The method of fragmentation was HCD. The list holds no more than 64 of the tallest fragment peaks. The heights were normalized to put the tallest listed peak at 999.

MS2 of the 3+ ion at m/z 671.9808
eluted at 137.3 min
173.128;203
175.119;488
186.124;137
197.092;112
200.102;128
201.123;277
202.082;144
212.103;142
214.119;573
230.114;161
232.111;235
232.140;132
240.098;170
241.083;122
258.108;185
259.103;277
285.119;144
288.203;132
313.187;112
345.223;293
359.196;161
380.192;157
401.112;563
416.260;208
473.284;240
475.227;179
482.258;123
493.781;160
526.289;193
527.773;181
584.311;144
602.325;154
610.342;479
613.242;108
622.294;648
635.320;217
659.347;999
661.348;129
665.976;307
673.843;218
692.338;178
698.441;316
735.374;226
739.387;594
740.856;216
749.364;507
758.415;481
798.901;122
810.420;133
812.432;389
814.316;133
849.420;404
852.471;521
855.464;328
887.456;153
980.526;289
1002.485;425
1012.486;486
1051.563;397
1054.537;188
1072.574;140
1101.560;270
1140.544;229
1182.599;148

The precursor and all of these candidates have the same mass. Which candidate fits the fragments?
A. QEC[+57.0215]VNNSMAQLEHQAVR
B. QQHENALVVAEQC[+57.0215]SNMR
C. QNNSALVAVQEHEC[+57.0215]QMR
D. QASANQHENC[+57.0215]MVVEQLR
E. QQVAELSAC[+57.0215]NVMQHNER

A
b and y ions matched to peaks: 15 for A, 1 for B, 1 for C, 4 for D and 1 for E.

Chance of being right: 99%
Annotated peaks:
y1 +R: 175.119
y3 +AV: 345.223
y4 +Q: 473.284
y5 +H: 610.342
y6 +E: 739.387
y7 +L: 852.471
y8 +Q: 980.526
y9 +A: 1051.563
y9²⁺: 526.289
y10 +M: 1182.599
y11²⁺ +S: 635.320
y12²⁺ +N: 692.338
y13²⁺ +N: 749.364
y14²⁺ +V: 798.901
b2 +QE: 258.108
y8-NH3²⁺: 482.258
y13-NH3²⁺: 740.856
b2-H2O: 240.098
b2-NH3: 241.083
b3-NH3: 401.112
b5-H2O: 613.242
b7-H2O: 814.316
a2: 230.114
p-H2O³⁺: 665.976
int. AQL: 313.187
int. LEH: 380.192